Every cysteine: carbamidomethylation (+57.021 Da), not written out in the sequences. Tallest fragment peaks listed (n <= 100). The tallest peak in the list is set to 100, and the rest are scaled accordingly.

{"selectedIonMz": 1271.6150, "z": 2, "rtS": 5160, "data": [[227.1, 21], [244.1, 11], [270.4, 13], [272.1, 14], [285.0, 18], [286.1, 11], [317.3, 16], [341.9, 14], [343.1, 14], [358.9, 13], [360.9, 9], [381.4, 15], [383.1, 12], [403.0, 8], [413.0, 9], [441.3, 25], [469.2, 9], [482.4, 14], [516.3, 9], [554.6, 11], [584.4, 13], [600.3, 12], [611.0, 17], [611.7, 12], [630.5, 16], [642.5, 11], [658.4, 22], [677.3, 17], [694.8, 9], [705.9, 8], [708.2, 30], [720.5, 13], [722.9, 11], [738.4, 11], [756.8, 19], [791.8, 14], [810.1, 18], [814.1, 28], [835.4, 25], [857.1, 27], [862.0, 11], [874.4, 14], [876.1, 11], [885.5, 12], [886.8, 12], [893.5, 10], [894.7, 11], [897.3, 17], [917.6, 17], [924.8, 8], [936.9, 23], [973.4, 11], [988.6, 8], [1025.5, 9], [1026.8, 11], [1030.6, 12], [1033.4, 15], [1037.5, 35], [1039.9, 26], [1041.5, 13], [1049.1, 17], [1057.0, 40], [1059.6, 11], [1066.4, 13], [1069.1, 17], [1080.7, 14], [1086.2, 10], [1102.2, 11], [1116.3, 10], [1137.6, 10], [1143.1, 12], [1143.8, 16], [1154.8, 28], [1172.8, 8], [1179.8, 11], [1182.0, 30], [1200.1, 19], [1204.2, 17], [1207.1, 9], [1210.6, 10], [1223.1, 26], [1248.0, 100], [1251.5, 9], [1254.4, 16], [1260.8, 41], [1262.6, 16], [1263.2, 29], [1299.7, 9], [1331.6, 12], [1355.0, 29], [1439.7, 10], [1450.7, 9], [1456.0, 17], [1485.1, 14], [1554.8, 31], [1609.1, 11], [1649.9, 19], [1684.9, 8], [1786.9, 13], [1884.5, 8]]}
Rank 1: LNDAGVWHYWQIAAMQPEDVAK
Certainty: highly likely, 90%
Also possible: none
PTMs: none; Formula: C116H168N30O33S; Precursor error: +1.7 ppm; Explained intensity: 13%; Bonds covered: 9 of 21; Protein match: Small ribosomal subunit protein uS2 (rpsB, A9W4G3); Residues: 305-326; Taxon: Methylorubrum extorquens
Identified fragments: [(317.3, "y3"), (343.1, "b3"), (658.4, "y6"), (738.4, "b7-H2O"), (893.5, "b8"), (917.6, "y8"), (988.6, "y9"), (1041.5, "y10-H2O"), (1059.6, "y10"), (1172.8, "y11"), (1262.6, "p-H2O++"), (1554.8, "b13"), (1649.9, "y14"), (1786.9, "y15")]

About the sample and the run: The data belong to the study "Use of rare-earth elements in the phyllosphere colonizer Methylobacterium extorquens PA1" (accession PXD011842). Sample species: Methylorubrum extorquens PA1. The sample: strain: PA1; material: bacterial cells; setting: in planta (Arabidopsis thaliana phyllosphere). The enzyme used for digestion was trypsin. Note that the data were acquired on Orbitrap Fusion with HCD fragmentation. Low-resolution MS/MS; allow 0.5 m/z on fragment masses.